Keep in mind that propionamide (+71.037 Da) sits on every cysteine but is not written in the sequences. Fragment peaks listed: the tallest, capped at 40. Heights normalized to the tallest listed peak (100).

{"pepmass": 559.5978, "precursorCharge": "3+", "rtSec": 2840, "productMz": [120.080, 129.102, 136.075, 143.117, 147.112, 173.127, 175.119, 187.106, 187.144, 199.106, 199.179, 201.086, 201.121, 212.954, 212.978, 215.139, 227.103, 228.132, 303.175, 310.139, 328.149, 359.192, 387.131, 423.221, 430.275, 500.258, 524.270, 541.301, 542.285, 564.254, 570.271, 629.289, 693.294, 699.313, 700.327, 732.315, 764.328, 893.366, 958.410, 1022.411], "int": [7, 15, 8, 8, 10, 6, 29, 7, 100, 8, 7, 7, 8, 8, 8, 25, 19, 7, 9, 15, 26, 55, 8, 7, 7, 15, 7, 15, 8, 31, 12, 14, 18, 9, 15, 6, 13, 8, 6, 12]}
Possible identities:
- TLPETIEEAENM[Oxidation]QR	99%
Mods: oxidation on M12; Calculated monoisotopic mass: 1675.7723 Da; Cleavages seen: 9 of 13; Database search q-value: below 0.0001; Taxon: Bos taurus; Neutral mass: 1675.772 Da
Assigned peaks:
y(1)	175.119
a(2)	187.144
int PE-CO	199.106
int EA	201.086
b(2)	215.139
int PE	227.103
y(2)	303.175
int PET-H2O	310.139
int PET	328.149
b(4)-H2O	423.221
y(4)-CH4SO	500.258
b(5)-H2O	524.270
b(5)	542.285
y(4)	564.254
int PETIE	570.271
y(5)	693.294
int PETIEE	699.313
y(6)	764.328
y(7)	893.366
y(8)-CH4SO	958.410
y(8)	1022.411

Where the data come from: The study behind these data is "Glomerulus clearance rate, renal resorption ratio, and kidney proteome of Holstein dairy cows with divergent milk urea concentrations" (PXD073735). The sample analysed here came from Bos taurus. Conditions of this sample: strain: German Holstein; material: kidney cortex and medulla; medium: total mixed ration, 15% crude protein. The protease used was trypsin. Mass spectrometer: Q Exactive HF.